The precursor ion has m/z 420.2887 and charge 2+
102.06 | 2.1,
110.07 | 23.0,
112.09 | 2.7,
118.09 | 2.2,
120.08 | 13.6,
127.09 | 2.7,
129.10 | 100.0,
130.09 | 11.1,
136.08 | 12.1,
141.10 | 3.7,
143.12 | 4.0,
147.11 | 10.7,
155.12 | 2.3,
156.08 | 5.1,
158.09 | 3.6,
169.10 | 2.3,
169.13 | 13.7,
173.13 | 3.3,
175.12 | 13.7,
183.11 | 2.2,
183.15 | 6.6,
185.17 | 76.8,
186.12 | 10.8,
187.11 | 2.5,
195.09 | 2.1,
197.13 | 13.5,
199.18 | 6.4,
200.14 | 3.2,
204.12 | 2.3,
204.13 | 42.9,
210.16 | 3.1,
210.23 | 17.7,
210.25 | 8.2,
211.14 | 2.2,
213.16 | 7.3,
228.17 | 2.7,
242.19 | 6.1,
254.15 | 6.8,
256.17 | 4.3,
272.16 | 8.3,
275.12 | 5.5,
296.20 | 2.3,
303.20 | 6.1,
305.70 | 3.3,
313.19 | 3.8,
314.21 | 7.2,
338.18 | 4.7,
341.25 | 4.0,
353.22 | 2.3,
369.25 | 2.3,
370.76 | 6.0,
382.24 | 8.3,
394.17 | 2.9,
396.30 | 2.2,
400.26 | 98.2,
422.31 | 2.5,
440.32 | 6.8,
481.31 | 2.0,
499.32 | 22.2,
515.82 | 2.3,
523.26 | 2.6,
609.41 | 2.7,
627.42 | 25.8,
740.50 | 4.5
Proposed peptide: VIKVPVGK - almost certain
Calculated mass: 838.5640 Da | Precursor error: -1.4 ppm | Cleavages seen: 7 of 7 | Residues whose order the peaks leave open: none
Fragment matches: 147.11 y1 | 204.13 y2 | 303.20 y3 | 400.26 y4 | 499.32 y5 | 627.42 y6 | 314.21 y6++ | 740.50 y7 | 370.76 y7++ | 213.16 b2 | 341.25 b3 | 440.32 b4 | 129.10 y1-H2O | 130.09 y1-NH3 | 186.12 y2-H2O | 187.11 y2-NH3 | 382.24 y4-H2O | 305.70 y6-NH3++ | 422.31 b4-H2O | 185.17 a2 | 169.13 internal-VP-CO | 197.13 internal-VP | 228.17 internal-KV | 242.19 internal-IK | 254.15 internal-PVG | 296.20 internal-VPV | 353.22 internal-VPVG

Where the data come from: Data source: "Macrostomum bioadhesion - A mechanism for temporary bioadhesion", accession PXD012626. Biological source: Macrostomum lignano. Conditions of this sample: strain: DV1. Enzymatic digestion was performed using trypsin. MS2 spectra: HCD, acquired on Q Exactive.